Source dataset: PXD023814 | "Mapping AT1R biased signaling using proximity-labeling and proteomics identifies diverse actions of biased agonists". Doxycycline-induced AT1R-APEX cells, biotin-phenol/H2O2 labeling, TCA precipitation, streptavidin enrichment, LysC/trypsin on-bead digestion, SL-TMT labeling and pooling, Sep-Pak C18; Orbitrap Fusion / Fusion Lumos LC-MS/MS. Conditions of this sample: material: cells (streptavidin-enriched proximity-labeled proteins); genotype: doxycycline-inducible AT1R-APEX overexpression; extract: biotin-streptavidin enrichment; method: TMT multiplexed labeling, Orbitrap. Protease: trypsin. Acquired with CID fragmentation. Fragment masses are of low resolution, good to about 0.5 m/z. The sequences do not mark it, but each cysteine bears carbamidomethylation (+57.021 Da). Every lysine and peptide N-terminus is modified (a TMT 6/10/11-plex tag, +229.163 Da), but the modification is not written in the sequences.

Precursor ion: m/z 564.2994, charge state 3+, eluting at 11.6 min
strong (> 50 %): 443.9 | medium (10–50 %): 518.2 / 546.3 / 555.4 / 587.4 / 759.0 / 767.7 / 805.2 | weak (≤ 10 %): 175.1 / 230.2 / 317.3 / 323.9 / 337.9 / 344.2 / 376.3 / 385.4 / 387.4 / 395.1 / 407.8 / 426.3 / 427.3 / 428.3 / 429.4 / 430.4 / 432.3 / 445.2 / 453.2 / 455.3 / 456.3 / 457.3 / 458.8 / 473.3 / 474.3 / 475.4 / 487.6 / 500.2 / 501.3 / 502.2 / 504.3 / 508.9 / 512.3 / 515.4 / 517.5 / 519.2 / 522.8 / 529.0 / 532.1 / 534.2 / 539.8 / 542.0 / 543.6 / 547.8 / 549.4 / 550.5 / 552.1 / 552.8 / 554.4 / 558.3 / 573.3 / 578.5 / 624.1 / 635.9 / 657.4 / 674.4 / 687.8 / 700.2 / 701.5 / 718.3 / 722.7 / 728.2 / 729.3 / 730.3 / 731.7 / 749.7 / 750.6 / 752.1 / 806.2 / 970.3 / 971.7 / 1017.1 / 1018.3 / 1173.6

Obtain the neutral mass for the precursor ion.
1689.876 Da, calculated as (m/z − 1.00728) × 3.

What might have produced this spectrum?
SKPDSAEPMDR
Assignment confidence: very strong
Other contenders: none

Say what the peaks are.
y1 +R at 175.1 | y4 +PMD at 518.2 | y7 +SAE at 805.2 | y10 2+ +KPD at 687.8 | b2 2+ +SK at 337.9 | b4 2+ +PD at 443.9 | b6 2+ +SA at 522.8 | b7 2+ +E at 587.4 | b8 2+ +P at 635.9 | b9 2+ +M at 701.5 | b10 2+ +D at 759.0 | precursor-H2O 3+ at 558.3 | y4 M+1 at 519.2 | y7 M+1 at 806.2

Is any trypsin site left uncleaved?
Zero.

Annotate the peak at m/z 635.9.
That peak, m/z 635.9, is b8 2+: the first 8 residues (SKPDSAEP), charge 2+.